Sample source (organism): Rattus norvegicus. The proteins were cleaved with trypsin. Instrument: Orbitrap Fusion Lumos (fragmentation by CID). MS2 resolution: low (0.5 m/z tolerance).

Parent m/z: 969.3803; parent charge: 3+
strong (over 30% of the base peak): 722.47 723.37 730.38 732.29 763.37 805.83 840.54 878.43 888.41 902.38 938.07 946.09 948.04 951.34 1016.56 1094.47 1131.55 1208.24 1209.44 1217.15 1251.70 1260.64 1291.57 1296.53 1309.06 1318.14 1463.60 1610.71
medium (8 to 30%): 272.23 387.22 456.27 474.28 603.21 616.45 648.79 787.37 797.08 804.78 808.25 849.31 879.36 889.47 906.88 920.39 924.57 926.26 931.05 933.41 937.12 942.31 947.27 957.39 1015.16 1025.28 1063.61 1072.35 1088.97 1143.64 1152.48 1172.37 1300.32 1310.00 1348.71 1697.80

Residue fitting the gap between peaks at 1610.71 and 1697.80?
The gap comes to 87.09. The residue that fits is serine (S), residue mass 87.03.

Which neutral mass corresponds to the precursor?
The value is 2905.119 Da, the product of (m/z − 1.00728) and 3.

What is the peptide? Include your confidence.
(tmt)-LLC(cam)NGDNDC(cam)GDFSDESDC(cam)ESDPR
Reliability: firm, 99%

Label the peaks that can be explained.
272.23: y2
387.22: y3
456.27: b2 or y4-H2O
474.28: y4
603.21: y5
616.45: b3
648.79: y11++
722.47: y12++
723.37: b11-H2O++
730.38: b4
732.29: b11++
763.37: y6
787.37: b5
797.08: b12-H2O++
805.83: b12++
808.25: y14++
840.54: b13-H2O++
849.31: b13++
878.43: y7
879.36: y7 isotope
888.41: y15++
902.38: b6
906.88: b14++
946.09: y16++
1015.16: b16++
1016.56: b7
1063.61: b17-H2O++
1072.35: b17++
1088.97: y19++
1094.47: y9
1131.55: b8
1143.64: b18-H2O++
1152.48: b18++
1208.24: b19-H2O++
1209.44: y10
1217.15: b19++
1251.70: b20-H2O++
1260.64: b20++
1291.57: b9
1296.53: y11
1309.06: b21-H2O++
1318.14: b21++
1348.71: b10
1463.60: b11
1610.71: b12
1697.80: b13

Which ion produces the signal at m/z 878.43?
Peak m/z 878.43 -> y7: the last 7 residues (DCESDPR), charge 1+.

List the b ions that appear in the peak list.
b3, b4, b5, b6, b7, b8, b9, b10, b11, b12, b13, b14, b16, b17, b18, b19, b20 and b21.

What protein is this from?
Complement component C9 (C9, Q62930), residues 115 to 137.

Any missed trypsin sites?
It has none.